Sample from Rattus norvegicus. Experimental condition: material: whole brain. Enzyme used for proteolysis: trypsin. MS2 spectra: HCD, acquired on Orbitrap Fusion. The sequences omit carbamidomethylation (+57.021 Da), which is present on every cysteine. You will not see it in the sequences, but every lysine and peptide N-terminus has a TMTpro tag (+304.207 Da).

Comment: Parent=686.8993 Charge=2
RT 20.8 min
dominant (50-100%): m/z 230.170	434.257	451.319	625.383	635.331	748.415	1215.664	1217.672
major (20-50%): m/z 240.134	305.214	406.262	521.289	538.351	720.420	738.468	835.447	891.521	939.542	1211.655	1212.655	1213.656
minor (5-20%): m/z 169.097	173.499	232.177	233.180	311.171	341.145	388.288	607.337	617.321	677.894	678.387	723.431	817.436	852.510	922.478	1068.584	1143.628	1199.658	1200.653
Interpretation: ESNISSK
How sure: 75%
Lower-ranked matches: ESNLSSK (prob. 20%)
Mass alone cannot separate the I and L versions.
Identified fragments (first sequence): tag ion (305.21), a1 (406.26), b1 (434.26), y1 (451.32), b2 (521.29), y2 (538.35), a3 (607.34), b3-H2O (617.32), y3 (625.38), b3 (635.33), precursor-H2O(2+) (677.89), precursor-NH3(2+) (678.39), a4 (720.42), y4 (738.47), b4 (748.42), b5-H2O (817.44), b5 (835.45), y5 (852.51), b6 (922.48), y6 (939.54)